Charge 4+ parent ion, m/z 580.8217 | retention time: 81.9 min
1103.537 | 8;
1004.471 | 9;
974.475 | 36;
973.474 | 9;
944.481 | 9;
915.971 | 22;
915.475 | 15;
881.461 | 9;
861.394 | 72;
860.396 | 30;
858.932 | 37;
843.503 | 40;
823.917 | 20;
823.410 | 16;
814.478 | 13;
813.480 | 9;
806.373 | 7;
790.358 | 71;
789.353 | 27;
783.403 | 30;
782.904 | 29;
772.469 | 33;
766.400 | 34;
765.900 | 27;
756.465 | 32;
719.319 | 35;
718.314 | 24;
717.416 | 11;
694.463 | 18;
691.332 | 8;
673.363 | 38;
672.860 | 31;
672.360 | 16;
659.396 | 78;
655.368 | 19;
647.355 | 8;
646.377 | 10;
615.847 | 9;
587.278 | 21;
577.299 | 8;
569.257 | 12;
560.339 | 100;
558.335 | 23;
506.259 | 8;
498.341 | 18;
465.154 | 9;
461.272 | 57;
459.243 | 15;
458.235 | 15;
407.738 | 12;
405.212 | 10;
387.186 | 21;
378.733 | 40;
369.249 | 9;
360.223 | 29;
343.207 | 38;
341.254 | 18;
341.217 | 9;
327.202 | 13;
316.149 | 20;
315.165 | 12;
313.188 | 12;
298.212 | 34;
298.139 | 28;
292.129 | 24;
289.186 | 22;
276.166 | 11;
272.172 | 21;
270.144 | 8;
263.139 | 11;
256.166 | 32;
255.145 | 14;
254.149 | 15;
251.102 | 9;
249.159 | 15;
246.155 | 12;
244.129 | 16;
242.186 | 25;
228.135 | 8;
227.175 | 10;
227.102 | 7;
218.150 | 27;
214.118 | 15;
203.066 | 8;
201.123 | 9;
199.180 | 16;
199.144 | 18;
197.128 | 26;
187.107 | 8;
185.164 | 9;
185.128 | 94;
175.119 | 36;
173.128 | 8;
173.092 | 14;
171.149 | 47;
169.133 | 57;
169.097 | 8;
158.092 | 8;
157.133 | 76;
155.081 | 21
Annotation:
ion	m/z
y(2) +AK	218.150
y(3) +A	289.186
y(4) +A	360.223
y(5) +T	461.272
y(6) +V	560.339
y(8) +PV	756.465
y(8)++	378.733
y(9) +G	813.480
b(2) +LK	242.186
b(3) +V	341.254
b(13)++	672.860
b(15)++ +YG	782.904
y(2)-NH3	201.123
internal AAA	214.118
internal TAA	244.129
internal VGP	254.149
internal TAAA	315.165
b(13)++ isotope	673.363
b(15)++ isotope	783.403
Likeliest peptide: LKVGPYTAGKDVDYGPVVTAAAK - good
Chemical formula: C106H170N26O32 | Mass error: +4.4 ppm | Explained intensity: 24% | Backbone bonds with an ion: 10 of 22 | Source protein: methylmalonate-semialdehyde dehydrogenase (CoA acylating) (mmsA, Q5LRC6) | Species: Ruegeria pomeroyi | Neutral mass: 2319.258 Da
Likely co-fragmented peptide: DSIAITGNVLR/2 at m/z 579.83, with y(1) 175.119, b(2) 203.066, b(3) 316.149, b(4) 387.186, y(5) 558.335, y(7) 772.469, y(8) 843.503

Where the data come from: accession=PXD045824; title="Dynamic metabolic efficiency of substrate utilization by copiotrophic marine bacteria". The study's record names Alteromonas macleodii and Ruegeria pomeroyi DSS-3. Digestion: trypsin. Measurements were performed with Orbitrap Fusion as the instrument.